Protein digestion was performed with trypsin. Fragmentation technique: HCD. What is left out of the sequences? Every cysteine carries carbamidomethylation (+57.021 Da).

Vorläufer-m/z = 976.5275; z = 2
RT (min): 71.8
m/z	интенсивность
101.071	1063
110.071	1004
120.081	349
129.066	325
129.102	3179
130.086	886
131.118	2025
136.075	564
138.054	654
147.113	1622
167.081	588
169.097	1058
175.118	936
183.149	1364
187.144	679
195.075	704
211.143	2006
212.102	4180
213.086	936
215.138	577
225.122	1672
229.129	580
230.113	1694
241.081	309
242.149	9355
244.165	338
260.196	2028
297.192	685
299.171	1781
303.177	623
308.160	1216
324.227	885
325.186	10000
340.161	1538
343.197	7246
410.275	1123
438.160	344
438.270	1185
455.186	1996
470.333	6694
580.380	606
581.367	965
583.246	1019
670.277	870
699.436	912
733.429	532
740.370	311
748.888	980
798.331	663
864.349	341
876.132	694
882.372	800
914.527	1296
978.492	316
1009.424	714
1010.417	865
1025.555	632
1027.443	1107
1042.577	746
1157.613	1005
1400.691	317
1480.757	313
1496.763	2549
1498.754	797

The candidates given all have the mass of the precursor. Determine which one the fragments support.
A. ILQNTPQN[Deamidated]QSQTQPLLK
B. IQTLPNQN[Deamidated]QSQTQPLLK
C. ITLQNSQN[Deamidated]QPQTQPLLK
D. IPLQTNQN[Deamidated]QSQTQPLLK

It's B: IQTLPNQN[Deamidated]QSQTQPLLK. Matches among the b and y ions: 7 for A, 11 for B, 7 for C and 9 for D.

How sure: 0.90
Ions assigned:
y1 147.113
y2 260.196
y4 470.333
y6 699.436
y8 914.527
y9 1042.577
y10 1157.613
y13 1496.763
y13++ 748.888
b2 242.149
b3 343.197
y1-H2O 129.102
y1-NH3 130.086
y5-NH3 581.367
y9-NH3 1025.555
y13-NH3++ 740.370
b2-NH3 225.122
b3-H2O 325.186
b4-H2O 438.270
int(LP-CO) 183.149
int(TL-CO) 187.144
int(LP) 211.143
int(PN) 212.102
int(TL) 215.138
int(QT) 230.113
int(PLL) 324.227
int(PNQ) 340.161
int(PNQN[Deamidated]) 455.186
int(PNQN[Deamidated]Q) 583.246
int(PNQN[Deamidated]QS) 670.277
immonium Q 101.071